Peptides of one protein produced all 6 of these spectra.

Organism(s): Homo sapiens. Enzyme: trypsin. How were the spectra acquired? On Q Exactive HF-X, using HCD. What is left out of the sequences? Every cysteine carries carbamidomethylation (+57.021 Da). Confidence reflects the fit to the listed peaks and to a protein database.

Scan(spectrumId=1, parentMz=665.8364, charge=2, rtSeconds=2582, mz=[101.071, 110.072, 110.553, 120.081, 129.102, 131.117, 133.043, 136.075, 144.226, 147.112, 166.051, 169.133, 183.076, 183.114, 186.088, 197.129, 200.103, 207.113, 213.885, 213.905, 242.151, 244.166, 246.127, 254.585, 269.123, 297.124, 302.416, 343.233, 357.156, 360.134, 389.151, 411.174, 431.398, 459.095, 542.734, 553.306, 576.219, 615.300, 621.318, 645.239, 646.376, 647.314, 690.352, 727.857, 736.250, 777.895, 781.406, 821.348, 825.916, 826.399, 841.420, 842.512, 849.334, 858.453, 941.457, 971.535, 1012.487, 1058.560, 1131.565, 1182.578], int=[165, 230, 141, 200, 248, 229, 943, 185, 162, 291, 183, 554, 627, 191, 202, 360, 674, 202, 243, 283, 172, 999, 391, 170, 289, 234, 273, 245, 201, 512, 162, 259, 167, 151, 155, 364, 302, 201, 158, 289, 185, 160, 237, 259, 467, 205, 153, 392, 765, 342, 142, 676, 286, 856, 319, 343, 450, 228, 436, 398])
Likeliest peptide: AQCIDGTIEVPK
Conf.: firm
Peaks accounted for:
- Imm-Q, 101.071
- y(1)-H2O, 129.102
- Imm-C(cam), 133.043
- y(1), 147.112
- b(2)-NH3, 183.076
- b(2), 200.103
- y(2), 244.166
- y(3), 343.233
- b(3), 360.134
- int. CID, 389.151
- y(11)-H2O^2, 621.318
- y(8)-NH3, 841.420
- y(8), 858.453
- y(9), 971.535
- y(10), 1131.565

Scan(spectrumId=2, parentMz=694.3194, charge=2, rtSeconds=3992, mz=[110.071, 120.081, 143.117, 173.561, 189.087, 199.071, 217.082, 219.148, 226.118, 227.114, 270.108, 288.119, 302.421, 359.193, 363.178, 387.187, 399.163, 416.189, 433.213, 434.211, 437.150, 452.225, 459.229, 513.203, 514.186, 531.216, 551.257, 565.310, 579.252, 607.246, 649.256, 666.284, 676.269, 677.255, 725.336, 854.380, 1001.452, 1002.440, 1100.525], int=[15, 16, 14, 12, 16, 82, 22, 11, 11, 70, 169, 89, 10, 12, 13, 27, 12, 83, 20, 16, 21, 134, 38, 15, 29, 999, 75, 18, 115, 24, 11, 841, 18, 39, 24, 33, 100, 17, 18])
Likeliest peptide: DTAVFECLPQHA
Conf.: firm
Peaks accounted for:
- Imm-H, 110.071
- Imm-F, 120.081
- a(2), 189.087
- b(2)-H2O, 199.071
- b(2), 217.082
- y(2), 227.114
- b(3)-H2O, 270.108
- b(3), 288.119
- a(4), 359.193
- y(6)^2, 363.178
- b(4), 387.187
- int. FEC, 437.150
- y(4), 452.225
- y(5), 565.310
- y(6), 725.336
- y(7), 854.380
- y(8), 1001.452
- y(9), 1100.525

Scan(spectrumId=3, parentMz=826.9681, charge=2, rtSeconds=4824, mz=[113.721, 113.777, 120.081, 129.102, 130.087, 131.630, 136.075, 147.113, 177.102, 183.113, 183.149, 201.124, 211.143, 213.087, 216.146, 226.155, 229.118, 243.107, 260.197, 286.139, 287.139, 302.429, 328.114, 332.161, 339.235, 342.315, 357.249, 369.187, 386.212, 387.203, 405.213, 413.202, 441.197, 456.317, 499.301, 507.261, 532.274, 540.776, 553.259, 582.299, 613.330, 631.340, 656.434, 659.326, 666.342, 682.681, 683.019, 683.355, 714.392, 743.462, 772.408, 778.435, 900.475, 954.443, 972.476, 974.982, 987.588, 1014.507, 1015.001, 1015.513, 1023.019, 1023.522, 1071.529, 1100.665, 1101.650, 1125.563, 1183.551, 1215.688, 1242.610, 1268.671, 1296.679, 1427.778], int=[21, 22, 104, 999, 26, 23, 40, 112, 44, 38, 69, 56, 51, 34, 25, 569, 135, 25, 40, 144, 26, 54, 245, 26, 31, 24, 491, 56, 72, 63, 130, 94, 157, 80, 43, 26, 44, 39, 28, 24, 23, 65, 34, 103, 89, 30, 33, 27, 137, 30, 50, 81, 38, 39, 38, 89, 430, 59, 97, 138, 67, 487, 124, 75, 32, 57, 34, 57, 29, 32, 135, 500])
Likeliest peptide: PKPDDLPFSTVVPLK
Conf.: firm
Peaks accounted for:
- Imm-F, 120.081
- y(1)-H2O, 129.102
- y(1)-NH3, 130.087
- y(1), 147.113
- int. TV-H2O, 183.113
- int. LP-CO, 183.149
- int. TV, 201.124
- int. LP, 211.143
- int. PD, 213.087
- b(2), 226.155
- int. DL, 229.118
- y(2), 260.197
- int. PDD, 328.114
- int. PFS, 332.161
- y(3), 357.249
- int. PDDL, 441.197
- y(4), 456.317
- int. PFSTV, 532.274
- b(10)-H2O^2, 540.776
- b(5), 553.259
- int. PFSTVV, 631.340
- y(6), 656.434
- b(6), 666.342
- y(13)^2, 714.392
- y(7), 743.462
- y(14)^2, 778.435
- y(9), 987.588
- y(10), 1100.665
- y(11), 1215.688
- b(12), 1296.679
- y(13), 1427.778

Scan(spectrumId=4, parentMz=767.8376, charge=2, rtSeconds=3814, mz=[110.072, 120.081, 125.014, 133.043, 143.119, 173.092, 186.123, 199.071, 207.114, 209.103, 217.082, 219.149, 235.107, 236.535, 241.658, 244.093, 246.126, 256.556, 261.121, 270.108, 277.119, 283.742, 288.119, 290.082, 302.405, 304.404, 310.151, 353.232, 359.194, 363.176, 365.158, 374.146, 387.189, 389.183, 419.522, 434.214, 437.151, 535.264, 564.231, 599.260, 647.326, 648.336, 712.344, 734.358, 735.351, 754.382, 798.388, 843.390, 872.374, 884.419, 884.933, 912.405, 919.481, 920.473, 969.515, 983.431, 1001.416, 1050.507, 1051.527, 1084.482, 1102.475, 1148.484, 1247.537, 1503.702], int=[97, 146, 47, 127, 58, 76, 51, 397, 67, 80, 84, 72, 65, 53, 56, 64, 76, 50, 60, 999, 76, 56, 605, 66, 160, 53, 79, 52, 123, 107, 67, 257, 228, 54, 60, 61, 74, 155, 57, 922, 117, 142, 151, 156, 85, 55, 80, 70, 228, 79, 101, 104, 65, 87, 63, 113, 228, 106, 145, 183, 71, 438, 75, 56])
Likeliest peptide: DTAVFECLPQHAM(+15.99)
Conf.: good
Could also be: DTAVFECLPQH(+15.99)AM - speculative
These differ only in where the modification sits.
Peaks accounted for (top candidate):
- Imm-H, 110.072
- Imm-F, 120.081
- Imm-C(cam), 133.043
- y(2)-CH4SO, 173.092
- b(2)-H2O, 199.071
- int. HA, 209.103
- b(2), 217.082
- b(3)-H2O, 270.108
- int. FE, 277.119
- b(3), 288.119
- int. EC, 290.082
- y(3)-CH4SO, 310.151
- a(4), 359.194
- int. PQH, 363.176
- y(3), 374.146
- b(4), 387.189
- int. PQHA, 434.214
- int. FEC, 437.151
- y(5)-CH4SO, 535.264
- y(5), 599.260
- y(6), 712.344
- y(7), 872.374
- y(8), 1001.416
- y(9)-CH4SO, 1084.482
- y(9), 1148.484

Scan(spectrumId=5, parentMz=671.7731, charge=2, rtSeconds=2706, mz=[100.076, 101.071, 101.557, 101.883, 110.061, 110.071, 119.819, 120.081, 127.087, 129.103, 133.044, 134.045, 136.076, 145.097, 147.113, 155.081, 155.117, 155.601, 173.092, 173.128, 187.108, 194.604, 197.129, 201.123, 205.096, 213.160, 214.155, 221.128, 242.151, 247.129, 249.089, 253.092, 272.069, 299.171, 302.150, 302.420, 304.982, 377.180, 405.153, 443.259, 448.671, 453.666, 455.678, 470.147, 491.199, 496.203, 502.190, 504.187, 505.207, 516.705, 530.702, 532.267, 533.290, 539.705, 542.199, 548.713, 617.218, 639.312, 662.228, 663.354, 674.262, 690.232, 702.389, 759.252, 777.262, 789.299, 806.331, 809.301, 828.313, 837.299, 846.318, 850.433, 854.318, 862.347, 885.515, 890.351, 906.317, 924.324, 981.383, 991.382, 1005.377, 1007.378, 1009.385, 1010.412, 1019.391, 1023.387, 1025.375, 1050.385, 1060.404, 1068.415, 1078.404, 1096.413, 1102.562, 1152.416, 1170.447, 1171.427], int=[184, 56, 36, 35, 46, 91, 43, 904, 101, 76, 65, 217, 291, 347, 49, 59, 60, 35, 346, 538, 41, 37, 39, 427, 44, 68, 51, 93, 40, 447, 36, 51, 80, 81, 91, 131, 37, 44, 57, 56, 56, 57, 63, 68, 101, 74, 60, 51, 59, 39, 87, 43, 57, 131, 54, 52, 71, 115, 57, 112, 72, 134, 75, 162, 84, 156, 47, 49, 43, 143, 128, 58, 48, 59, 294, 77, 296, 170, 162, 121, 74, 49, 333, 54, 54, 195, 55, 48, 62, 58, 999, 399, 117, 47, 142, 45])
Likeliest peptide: ATFGCHDGYSLD
Conf.: firm
Peaks accounted for:
- Imm-H, 110.071
- Imm-F, 120.081
- Imm-C(cam), 133.044
- y(1), 134.045
- Imm-Y, 136.076
- a(2), 145.097
- b(2)-H2O, 155.081
- b(2), 173.092
- int. SL-CO, 173.128
- int. SL, 201.123
- int. FG, 205.096
- y(2), 247.129
- int. HD, 253.092
- b(3)-H2O, 302.150
- b(4), 377.180
- int. GCHD, 470.147
- int. FGCH, 502.190
- b(10)-H2O^2, 539.705
- b(10)^2, 548.713
- b(6), 674.262
- b(7), 789.299
- y(7), 806.331
- b(8)-H2O, 828.313
- b(8), 846.318
- a(9), 981.383
- b(9)-H2O, 991.382
- y(9)-H2O, 1005.377
- b(9), 1009.385
- y(9), 1023.387
- a(10), 1068.415
- b(10)-H2O, 1078.404
- b(10), 1096.413
- y(10), 1170.447

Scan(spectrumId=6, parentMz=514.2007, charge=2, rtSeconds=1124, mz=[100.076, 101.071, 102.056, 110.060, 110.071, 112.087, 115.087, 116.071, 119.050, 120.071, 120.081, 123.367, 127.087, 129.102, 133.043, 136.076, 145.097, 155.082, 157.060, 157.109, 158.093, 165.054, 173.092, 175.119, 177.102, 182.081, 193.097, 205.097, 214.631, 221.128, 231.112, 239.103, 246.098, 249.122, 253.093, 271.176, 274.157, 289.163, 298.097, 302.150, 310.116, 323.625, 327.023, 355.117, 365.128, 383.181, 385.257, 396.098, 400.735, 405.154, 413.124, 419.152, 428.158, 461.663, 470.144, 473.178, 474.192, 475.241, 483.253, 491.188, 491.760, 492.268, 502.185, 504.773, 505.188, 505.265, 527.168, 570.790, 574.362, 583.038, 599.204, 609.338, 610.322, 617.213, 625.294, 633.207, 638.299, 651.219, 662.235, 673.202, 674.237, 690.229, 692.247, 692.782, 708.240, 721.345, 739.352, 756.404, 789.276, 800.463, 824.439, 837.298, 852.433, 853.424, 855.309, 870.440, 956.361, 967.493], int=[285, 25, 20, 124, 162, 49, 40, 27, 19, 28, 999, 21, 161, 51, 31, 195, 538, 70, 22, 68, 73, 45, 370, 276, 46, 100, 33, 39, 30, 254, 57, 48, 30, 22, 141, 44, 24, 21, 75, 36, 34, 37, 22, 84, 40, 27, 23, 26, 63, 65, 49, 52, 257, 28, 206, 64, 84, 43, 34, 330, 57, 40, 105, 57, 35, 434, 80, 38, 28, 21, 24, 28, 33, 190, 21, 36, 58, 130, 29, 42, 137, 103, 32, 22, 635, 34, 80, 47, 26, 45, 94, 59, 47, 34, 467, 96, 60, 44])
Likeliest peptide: ATFGCHDGY
Conf.: firm
Peaks accounted for:
- Imm-H, 110.071
- Imm-F, 120.081
- Imm-C(cam), 133.043
- Imm-Y, 136.076
- a(2), 145.097
- b(2)-H2O, 155.082
- b(2), 173.092
- int. FG-CO, 177.102
- y(1), 182.081
- int. FG, 205.097
- int. TF-CO, 221.128
- int. TF-H2O, 231.112
- y(2), 239.103
- y(4)^2, 246.098
- int. TF, 249.122
- int. HD, 253.093
- int. CH, 298.097
- b(3)-H2O, 302.150
- int. HDG, 310.116
- int. GCH, 355.117
- int. FGC, 365.128
- int. CHD, 413.124
- y(7)-H2O^2, 419.152
- y(7)^2, 428.158
- int. GCHD, 470.144
- y(4)-H2O, 473.178
- y(4), 491.188
- int. FGCH, 502.185
- y(5)-H2O, 633.207
- y(5), 651.219
- y(6)-H2O, 690.229
- y(6), 708.240
- y(7)-H2O, 837.298
- y(7), 855.309
- y(8), 956.361

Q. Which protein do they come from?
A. Beta-2-glycoprotein 1 (APOH, P02749).

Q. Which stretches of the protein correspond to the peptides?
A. PKPDDLPFSTVVPLK (24-38), DTAVFECLPQHA (168-179), DTAVFECLPQHAM (168-180), ATFGCHDGY (230-238), ATFGCHDGYSLD (230-241), AQCIDGTIEVPK (313-324).

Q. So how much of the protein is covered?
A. 52 of 345 amino acid residues (15%).